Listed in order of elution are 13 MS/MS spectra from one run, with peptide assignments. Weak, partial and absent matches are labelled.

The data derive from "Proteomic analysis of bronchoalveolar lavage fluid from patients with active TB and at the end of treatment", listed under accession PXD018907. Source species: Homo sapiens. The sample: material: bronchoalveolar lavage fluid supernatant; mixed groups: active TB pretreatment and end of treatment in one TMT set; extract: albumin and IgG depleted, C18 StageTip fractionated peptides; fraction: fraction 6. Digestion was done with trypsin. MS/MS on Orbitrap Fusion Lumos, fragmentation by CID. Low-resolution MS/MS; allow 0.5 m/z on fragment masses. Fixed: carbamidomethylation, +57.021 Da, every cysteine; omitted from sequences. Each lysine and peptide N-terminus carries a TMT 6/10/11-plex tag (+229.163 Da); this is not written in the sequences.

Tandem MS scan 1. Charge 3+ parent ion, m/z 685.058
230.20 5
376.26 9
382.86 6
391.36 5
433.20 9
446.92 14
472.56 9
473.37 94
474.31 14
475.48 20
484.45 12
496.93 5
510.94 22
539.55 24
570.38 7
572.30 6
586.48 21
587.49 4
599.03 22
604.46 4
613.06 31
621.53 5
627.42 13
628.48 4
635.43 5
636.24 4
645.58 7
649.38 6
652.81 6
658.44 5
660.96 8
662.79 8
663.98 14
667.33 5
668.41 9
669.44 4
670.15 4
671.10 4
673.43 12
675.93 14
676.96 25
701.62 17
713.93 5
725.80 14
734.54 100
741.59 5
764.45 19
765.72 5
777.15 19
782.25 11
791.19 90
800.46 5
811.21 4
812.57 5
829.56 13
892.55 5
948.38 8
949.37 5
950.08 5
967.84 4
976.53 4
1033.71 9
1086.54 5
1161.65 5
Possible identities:
  LQGVHQGAGFQDIPK (0.99)
Modifications: only the fixed ones
Formula: C87[13C]8H151N23[15N]2O25
Protein match: Translin (TSN, Q15631)
Residues whose order the peaks leave open: L1-V4
Annotation: y1 376.26, b5++ 382.86, b6++ 446.92, y2 473.37, y2 M+1 474.31, b7++ 475.48, b8++ 510.94, b9++ 539.55, y3 586.48, y3 M+1 587.49, b10++ 613.06, b4 627.42, b4 M+1 628.48, y10++ 645.58, b11++ 676.96, y4 701.62, y11++ 713.93, b12++ 734.54, b5 764.45, b13++ 791.19, y5-NH3 812.57, y5 829.56, b6 892.55, y6 976.53, y7 1033.71, y9 1161.65

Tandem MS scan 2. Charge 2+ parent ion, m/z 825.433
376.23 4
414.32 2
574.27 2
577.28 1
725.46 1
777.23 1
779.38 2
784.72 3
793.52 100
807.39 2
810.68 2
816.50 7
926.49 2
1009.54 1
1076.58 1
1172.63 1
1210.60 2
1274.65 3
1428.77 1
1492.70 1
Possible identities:
  ALYM(ox)FSSNDK (0.90)
Modifications: oxidation on M4
Formula: C68[13C]8H118N14[15N]2O22S
Protein match: Aldehyde dehydrogenase, dimeric NADP-preferring (ALDH3A1, P30838)
Residues whose order the peaks leave open: A1-L2, Y3-D9
Annotation: y1 376.23, b2 414.32, precursor-H2O++ 816.50, b9 1274.65

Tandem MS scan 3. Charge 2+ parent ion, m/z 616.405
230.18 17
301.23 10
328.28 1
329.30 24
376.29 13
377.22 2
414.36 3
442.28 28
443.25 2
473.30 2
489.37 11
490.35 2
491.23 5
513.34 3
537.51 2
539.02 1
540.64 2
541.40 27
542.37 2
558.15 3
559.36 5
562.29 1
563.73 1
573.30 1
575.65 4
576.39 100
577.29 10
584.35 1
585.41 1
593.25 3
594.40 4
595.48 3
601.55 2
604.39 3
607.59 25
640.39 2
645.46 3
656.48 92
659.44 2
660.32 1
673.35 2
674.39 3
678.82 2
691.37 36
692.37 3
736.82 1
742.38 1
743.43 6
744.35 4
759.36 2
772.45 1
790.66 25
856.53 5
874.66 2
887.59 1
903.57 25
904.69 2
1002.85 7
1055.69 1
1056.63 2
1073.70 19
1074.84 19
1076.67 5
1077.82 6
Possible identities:
  VIVN(deam)SLK (0.99)
Modifications: deamidation on N4
Formula: C51[13C]8H104N10[15N]2O15
Protein match: Acid ceramidase (ASAH1, Q13510)
Residues whose order the peaks leave open: none
Annotation: a1 301.23, b1 329.30, y1 376.29, y1 M+1 377.22, a2 414.36, b2 442.28, b2 M+1 443.25, y2 489.37, y2 M+1 490.35, a3 513.34, b3 541.40, b3 M+1 542.37, y3-NH3 559.36, y3 576.39, y3 M+1 577.29, precursor-H2O++ 607.59, b4 656.48, y4-NH3 674.39, y4 691.37, y4 M+1 692.37, b5 743.43, y5 790.66, b6 856.53, y6 903.57, y6 M+1 904.69

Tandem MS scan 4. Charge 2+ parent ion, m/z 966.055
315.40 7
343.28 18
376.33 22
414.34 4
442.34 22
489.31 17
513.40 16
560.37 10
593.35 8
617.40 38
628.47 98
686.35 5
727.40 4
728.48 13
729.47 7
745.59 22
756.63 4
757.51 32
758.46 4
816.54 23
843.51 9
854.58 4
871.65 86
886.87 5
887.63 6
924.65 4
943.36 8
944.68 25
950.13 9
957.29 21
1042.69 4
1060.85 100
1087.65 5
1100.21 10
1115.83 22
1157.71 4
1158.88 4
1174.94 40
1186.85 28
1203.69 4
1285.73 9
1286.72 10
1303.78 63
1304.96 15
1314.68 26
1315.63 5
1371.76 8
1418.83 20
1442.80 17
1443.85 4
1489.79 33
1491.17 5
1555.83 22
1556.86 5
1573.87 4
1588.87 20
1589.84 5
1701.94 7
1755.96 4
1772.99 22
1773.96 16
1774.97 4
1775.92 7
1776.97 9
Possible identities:
  LVADENPFAQGALK (0.99)
Modifications: only the fixed ones
Formula: C82[13C]8H145N19[15N]2O25
Protein match: Gelsolin (GSN, P06396)
Residues whose order the peaks leave open: P7-F8
Annotation: a1 315.40, b1 343.28, y1 376.33, a2 414.34, b2 442.34, y2 489.31, b3 513.40, y3 560.37, y4 617.40, b4 628.47, y5-NH3 728.48, y5 or y12++ 745.59, b5 757.51, b5 M+1 758.46, y6 816.54, a6 843.51, b6-NH3 854.58, b6 871.65, precursor-H2O++ 957.29, y8-H2O 1042.69, y8 1060.85, a8 1087.65, b8 1115.83, y9-NH3 1157.71, y9-NH3 M+1 1158.88, y9 1174.94, b9 1186.85, y10-H2O 1285.73, y10-NH3 or a10 1286.72, y10 1303.78, y10 M+1 1304.96, b10 1314.68, b10 M+1 1315.63, b11 1371.76, y11 1418.83, b12 1442.80, b12 M+1 1443.85, y12 1489.79, b13 1555.83, b13 M+1 1556.86, y13 1588.87, y13 M+1 1589.84

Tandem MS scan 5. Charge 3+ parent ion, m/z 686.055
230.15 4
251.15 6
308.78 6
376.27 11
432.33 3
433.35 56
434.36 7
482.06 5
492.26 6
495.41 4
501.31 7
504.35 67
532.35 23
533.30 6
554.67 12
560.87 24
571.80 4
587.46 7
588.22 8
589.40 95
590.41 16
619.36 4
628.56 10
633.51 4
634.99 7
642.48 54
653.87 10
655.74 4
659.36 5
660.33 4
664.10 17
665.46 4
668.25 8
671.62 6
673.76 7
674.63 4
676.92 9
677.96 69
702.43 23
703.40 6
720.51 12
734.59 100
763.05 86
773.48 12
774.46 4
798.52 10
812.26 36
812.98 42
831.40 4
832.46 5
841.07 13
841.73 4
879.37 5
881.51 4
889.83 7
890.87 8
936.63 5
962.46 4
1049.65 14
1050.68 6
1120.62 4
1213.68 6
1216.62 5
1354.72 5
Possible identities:
  RN(deam)DYLDIYAIGVGK (0.98)
Modifications: deamidation on N2
Formula: C88[13C]8H152N20[15N]2O27
Protein match: Complement C2 (C2, P06681)
Residues whose order the peaks leave open: R1-N2, Y4-D6
Annotation: b2++ 251.15, b3++ 308.78, y1 376.27, y2 433.35, y2 M+1 434.36, b2 501.31, b6++ 504.35, y3 532.35, y3 M+1 533.30, b7++ 560.87, a3 588.22, y4 589.40, y4 M+1 590.41, b8++ 642.48, b9++ 677.96, y5 702.43, y5 M+1 703.40, b10++ 734.59, b11++ 763.05, y6 773.48, y6 M+1 774.46, b12++ 812.26, b13++ 841.07, y7 936.63, y8 1049.65, y8 M+1 1050.68, b7 1120.62, b9 1354.72

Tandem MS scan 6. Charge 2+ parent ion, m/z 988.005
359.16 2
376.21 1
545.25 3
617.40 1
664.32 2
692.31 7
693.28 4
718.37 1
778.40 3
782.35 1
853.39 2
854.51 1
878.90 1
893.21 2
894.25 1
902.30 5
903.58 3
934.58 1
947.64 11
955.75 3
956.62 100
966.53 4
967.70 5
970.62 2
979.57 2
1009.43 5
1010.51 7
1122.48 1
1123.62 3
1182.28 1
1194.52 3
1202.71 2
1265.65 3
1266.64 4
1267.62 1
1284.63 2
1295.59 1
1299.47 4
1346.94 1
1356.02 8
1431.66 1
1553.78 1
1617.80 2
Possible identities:
  EWFW(ox)DLATGTM(ox)K (0.40)
  something else (0.60)
Annotation: y1 376.21, b2 545.25, b3 692.31, b3 M+1 693.28, y5 782.35, y6 853.39, y6 M+1 854.51, y7 966.53, b5 1009.43, b6 1122.48, y9-H2O 1265.65

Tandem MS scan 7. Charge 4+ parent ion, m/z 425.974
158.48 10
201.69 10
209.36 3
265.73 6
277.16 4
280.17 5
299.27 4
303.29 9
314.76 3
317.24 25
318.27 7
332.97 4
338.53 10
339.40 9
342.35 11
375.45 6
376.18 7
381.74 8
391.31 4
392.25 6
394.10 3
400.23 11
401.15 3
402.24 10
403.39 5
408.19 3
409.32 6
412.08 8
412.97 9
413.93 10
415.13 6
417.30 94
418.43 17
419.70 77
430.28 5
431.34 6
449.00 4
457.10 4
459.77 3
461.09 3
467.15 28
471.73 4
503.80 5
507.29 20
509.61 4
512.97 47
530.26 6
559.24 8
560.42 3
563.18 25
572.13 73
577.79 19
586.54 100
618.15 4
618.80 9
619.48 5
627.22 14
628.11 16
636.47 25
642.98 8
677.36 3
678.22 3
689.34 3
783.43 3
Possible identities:
  SLEEAIQFINQR, carrying an aluminium ion in place of three protons (+23.958 Da) at an undetermined site (0.90)
Protein match: Aldehyde dehydrogenase, dimeric NADP-preferring (ALDH3A1, P30838)
Annotation: y2 303.29, b1 317.24, y3-NH3 400.23, y3-NH3 M+1 401.15, a2 402.24, y3 417.30, y3 M+1 418.43, b2 430.28, b7++ 512.97, y4 530.26, b3 559.24, b3 M+1 560.42, y9++ 572.13, b8++ 586.54, y10++ 636.47, y5 677.36, b5 783.43

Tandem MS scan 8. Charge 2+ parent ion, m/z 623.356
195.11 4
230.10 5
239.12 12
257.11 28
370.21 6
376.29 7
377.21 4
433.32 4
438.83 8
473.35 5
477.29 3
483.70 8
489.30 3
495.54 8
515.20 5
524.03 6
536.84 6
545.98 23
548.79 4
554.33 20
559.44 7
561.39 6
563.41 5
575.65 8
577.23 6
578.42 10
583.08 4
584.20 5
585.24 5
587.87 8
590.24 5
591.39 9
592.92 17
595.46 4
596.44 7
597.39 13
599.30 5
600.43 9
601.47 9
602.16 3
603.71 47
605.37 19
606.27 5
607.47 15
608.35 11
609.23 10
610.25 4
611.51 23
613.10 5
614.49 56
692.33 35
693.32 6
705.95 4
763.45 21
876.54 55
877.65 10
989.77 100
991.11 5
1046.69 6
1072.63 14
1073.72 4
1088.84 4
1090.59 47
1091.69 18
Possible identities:
  FSLDALITH (0.99)
Modifications: only the fixed ones
Formula: C55[13C]4H93N12[15N]O16
Residues whose order the peaks leave open: S2-L3
Annotation: y2-H2O 239.12, y2 257.11, y3 370.21, b1 377.21, y5 554.33, b3-H2O 559.44, b3 577.23, precursor-H2O++ 614.49, b4 692.33, b4 M+1 693.32, b5 763.45, b6 876.54, b6 M+1 877.65, b7 989.77, b8-H2O 1072.63, b8-H2O M+1 1073.72, b8 1090.59, b8 M+1 1091.69

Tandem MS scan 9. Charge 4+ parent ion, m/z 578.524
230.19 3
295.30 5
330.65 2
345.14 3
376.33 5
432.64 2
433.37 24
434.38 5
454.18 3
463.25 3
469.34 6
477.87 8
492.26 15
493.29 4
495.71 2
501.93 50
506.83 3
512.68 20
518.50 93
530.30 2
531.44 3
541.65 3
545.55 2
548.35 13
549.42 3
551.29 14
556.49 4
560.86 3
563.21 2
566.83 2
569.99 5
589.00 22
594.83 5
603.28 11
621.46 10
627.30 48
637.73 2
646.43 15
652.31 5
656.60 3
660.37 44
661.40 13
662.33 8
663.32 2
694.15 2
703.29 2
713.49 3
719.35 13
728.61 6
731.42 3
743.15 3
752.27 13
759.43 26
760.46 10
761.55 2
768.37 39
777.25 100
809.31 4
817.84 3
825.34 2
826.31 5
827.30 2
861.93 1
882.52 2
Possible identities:
  DFPAVPYSGWDFNDGK, carrying a calcium ion in place of two protons (+37.947 Da) at an undetermined site (0.90)
Annotation: b1 345.14, y1 376.33, y2 433.37, y2 M+1 434.38, b2 492.26, b2 M+1 493.29, y3-H2O 530.30, y3 548.35, y3 M+1 549.42, y8++ 603.28, b4 660.37, b4 M+1 661.40, y10-H2O++ 719.35, b11++ 752.27, b5 759.43, b5 M+1 760.46, y11++ 777.25, b12++ 825.34, b13++ 882.52

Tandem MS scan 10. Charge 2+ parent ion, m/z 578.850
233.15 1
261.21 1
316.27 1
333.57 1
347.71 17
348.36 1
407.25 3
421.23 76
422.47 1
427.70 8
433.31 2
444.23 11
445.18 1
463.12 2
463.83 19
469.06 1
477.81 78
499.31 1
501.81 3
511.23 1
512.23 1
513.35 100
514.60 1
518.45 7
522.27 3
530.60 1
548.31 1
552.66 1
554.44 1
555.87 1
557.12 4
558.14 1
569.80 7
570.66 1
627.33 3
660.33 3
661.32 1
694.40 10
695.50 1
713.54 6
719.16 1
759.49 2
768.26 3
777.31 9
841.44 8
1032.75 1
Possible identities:
  VDLHFIAL (0.99)
Modifications: only the fixed ones
Formula: C53[13C]4H90N11[15N]O13
Protein match: Ubiquitin carboxyl-terminal hydrolase isozyme L3 (UCHL3, P15374)
Residues whose order the peaks leave open: V1-D2
Annotation: b4++ 347.71, b5++ 421.23, b2 444.23, b2 M+1 445.18, b6++ 477.81, b7++ 513.35, b3 557.12, b3 M+1 558.14, precursor-H2O++ 569.80, b4 694.40, b4 M+1 695.50, y6 713.54, b5 841.44

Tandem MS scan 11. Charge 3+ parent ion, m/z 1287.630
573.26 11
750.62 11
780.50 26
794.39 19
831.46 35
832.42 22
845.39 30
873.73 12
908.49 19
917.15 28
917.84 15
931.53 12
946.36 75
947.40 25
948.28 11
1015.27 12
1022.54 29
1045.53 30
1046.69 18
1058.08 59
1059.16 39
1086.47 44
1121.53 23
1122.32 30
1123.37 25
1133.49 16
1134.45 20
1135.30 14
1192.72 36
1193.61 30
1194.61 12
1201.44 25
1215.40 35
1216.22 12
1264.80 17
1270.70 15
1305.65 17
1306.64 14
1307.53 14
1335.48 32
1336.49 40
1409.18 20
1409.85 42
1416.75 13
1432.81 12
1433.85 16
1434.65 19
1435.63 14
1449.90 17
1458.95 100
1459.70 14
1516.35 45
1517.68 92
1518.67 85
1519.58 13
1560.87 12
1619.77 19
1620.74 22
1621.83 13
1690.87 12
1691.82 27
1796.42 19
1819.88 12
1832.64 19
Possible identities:
  YLCGAHSDGQLQEGSPIQAWQLFVN(deam)EESTIPR (0.95)
Modifications: deamidation on N25
Formula: C167[13C]4H259N44[15N]O55S
Protein match: Polymeric immunoglobulin receptor (PIGR, P01833)
Residues whose order the peaks leave open: Y1-A5, S7-D8, Q10-Q12, P16-Q18, S28-R32
Annotation: y5 573.26, b12++ 780.50, b5 794.39, y7 831.46, y7 M+1 832.42, b13++ 845.39, b14++ 873.73, b15++ 917.15, b6 931.53, y8 946.36, y8 M+1 947.40, y17++ 1015.27, y9 1045.53, y9 M+1 1046.69, b18++ 1086.47, b19++ 1121.53, b8 1133.49, y10 1192.72, y10 M+1 1193.61, y11 1305.65, y11 M+1 1306.64, b22++ 1335.48, y23++ 1336.49, b23++ 1409.18, y12-NH3 1416.75, y12 1433.85, y28-H2O++ 1560.87, y13 1619.77, y13 M+1 1620.74, y14 1690.87

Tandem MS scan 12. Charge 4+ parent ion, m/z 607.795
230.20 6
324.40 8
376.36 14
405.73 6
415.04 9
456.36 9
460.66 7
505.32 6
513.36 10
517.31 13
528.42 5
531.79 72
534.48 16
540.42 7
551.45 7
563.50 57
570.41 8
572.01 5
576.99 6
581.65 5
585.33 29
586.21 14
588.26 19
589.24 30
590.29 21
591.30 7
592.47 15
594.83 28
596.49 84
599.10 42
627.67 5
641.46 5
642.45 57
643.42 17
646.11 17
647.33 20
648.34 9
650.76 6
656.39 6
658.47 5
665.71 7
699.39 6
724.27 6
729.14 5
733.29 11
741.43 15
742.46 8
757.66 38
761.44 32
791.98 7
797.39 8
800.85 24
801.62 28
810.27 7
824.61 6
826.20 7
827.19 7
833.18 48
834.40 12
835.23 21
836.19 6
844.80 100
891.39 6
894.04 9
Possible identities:
  LIGEVSSGSGETFSYPDFLR with a calcium ion in place of two protons (+37.947 Da) (unlocalised) (0.90)
Protein match: Allograft inflammatory factor 1 (AIF1, P55008)
Annotation: b2 456.36, b3 513.36, b4 or b11++ 642.45, y5 647.33, y5 M+1 648.34, b5 741.43, b5 M+1 742.46, y13++ or b13-H2O++ 757.66, y14++ or b14-H2O++ 800.85, y15++ 844.80, b15++ 891.39, y16++ 894.04

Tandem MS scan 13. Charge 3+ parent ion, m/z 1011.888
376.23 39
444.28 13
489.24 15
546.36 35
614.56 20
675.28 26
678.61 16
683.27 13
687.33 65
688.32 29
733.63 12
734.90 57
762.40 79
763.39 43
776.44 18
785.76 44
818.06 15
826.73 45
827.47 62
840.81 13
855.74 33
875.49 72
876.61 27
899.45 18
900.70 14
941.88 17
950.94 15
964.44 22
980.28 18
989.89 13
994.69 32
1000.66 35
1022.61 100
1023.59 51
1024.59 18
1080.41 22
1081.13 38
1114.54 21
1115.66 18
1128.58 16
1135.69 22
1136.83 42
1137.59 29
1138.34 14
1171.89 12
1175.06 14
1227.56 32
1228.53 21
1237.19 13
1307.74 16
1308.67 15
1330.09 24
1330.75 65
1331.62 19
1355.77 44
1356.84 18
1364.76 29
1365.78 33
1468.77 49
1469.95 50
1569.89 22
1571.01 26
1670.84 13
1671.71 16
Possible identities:
  TLN(deam)QPDSQLQLTTGNGLFLSEGLK (0.75)
  TLNQ(deam)PDSQLQLTTGNGLFLSEGLK (0.20)
Localization is not certain.
Protein match: Alpha-1-antitrypsin (SERPINA1, P01009)
Annotation under the best match: y1 376.23, b2 444.28, y2 489.24, y3 546.36, y4 675.28, b4 687.33, b4 M+1 688.32, b11++ 734.90, y5 762.40, y5 M+1 763.39, b12-H2O++ 776.44, b12++ 785.76, y6 875.49, y6 M+1 876.61, b6 899.45, y7 1022.61, y7 M+1 1023.59, b18++ 1080.41, b8 1114.54, b8 M+1 1115.66, y8 1135.69, b19++ 1136.83, b9 1227.56, b9 M+1 1228.53, b23++ 1330.09, b10 1355.77, b10 M+1 1356.84, b11 1468.77, b11 M+1 1469.95, b12 1569.89, b12 M+1 1571.01, b13 1670.84